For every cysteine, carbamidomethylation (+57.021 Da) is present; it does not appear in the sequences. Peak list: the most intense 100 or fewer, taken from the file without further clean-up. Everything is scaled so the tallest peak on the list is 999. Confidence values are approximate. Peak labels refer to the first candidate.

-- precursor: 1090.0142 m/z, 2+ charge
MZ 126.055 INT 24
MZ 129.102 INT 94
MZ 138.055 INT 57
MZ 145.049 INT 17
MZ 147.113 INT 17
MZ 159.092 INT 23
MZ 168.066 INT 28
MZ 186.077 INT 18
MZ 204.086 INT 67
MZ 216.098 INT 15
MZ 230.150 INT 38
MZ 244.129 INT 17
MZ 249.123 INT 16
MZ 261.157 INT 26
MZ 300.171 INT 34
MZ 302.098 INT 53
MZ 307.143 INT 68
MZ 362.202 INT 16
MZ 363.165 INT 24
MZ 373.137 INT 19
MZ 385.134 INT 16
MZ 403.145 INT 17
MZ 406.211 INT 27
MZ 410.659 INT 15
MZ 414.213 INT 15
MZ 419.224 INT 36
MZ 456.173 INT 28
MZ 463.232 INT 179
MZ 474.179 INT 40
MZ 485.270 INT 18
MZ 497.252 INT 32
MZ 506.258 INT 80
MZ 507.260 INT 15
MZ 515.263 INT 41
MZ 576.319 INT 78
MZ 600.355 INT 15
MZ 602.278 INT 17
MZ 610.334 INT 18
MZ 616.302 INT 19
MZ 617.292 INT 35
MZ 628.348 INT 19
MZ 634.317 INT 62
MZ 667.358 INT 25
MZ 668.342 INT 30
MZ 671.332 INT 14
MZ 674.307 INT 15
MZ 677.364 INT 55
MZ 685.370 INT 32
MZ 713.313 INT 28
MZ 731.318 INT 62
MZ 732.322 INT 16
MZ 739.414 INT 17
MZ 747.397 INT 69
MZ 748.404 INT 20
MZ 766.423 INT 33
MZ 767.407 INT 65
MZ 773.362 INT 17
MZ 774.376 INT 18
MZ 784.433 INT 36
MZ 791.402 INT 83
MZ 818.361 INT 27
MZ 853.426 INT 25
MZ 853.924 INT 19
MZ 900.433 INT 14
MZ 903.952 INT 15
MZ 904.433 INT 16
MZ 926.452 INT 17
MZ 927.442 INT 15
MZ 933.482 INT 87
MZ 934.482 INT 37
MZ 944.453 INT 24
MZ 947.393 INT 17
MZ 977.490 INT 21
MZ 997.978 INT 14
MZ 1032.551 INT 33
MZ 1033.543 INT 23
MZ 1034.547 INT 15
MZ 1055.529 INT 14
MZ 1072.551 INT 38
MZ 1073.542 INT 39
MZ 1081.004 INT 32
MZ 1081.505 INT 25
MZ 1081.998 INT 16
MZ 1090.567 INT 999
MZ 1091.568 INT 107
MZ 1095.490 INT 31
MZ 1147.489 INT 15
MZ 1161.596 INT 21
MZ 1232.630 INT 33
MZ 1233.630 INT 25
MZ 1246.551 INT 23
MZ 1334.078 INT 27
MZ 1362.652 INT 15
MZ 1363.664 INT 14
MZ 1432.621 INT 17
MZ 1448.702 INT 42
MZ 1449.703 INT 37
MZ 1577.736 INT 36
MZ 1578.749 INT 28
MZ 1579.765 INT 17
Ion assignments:
147.113  y1
261.157  y2
362.202  y3
419.224  y4
506.258  y5
634.317  y6
747.397  y7
933.482  y8
1032.551  y9
1161.596  y10
1232.630  y11
1448.702  y13
1577.736  y14
853.426  y15 2+
903.952  y16 2+
302.098  b3
373.137  b4
474.179  b5
602.278  b6
731.318  b7
818.361  b8
947.393  b9
1147.489  b11
1246.551  b12
1432.621  b13
773.362  b14 2+
129.102  y1-H2O
244.129  y2-NH3
616.302  y6-H2O
617.292  y6-NH3
456.173  b5-H2O
713.313  b7-H2O
1081.004  precursor-H2O 2+
403.145  internal-DDAT
515.263  internal-WLQS
159.092  Imm-W
507.260  y5 M+1
732.322  b7 M+1
748.404  y7 M+1
853.924  y15 2+ M+1
934.482  y8 M+1
1081.505  precursor-H2O 2+ M+1
1081.998  precursor-H2O 2+ M+2
1233.630  y11 M+1
1449.703  y13 M+1
1578.749  y14 M+1
1579.765  y14 M+2
Putative peptide: ADDATKESEAEVWLQSGTNK [0.99]
Error: +2.8 ppm
Explained intensity: 36%
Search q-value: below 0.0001
Protein match: Uncharacterized protein (DPMN_074712, A0A9D4BEA1)
Residues: 95-114
Stretches of unproven order: A1-D3

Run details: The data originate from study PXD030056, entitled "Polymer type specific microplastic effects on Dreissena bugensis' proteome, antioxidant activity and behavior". The sample was obtained from Dreissena rostriformis bugensis. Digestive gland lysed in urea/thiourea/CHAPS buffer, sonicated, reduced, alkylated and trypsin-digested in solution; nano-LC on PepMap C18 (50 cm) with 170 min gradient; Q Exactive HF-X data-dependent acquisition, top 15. Digested with trypsin. Recorded on Q Exactive HF-X.